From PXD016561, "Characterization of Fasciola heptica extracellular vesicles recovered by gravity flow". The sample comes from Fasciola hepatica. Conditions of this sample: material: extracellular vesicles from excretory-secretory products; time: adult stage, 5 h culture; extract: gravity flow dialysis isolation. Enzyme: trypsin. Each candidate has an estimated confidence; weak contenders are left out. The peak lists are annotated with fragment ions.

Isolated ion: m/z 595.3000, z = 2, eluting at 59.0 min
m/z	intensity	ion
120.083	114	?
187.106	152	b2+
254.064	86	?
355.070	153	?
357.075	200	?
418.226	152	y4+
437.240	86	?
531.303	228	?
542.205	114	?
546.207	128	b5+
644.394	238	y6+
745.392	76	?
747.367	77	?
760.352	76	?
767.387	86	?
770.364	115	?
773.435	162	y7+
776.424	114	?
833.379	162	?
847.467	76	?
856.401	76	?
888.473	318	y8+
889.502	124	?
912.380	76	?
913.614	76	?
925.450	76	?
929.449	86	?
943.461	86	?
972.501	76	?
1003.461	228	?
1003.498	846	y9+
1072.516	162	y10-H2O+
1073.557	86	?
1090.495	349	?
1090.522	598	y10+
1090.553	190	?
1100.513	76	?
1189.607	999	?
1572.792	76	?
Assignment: VSDDEILEAAK
Estimated confidence: 99%
Modifications: none
Formula: C50H84N12O21
Backbone bonds with an ion: 6 of 10
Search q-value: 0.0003
From protein: ATP-binding cassette sub-family B member (D915_001064, A0A4E0RJ38)
Measured neutral mass: 1188.585 Da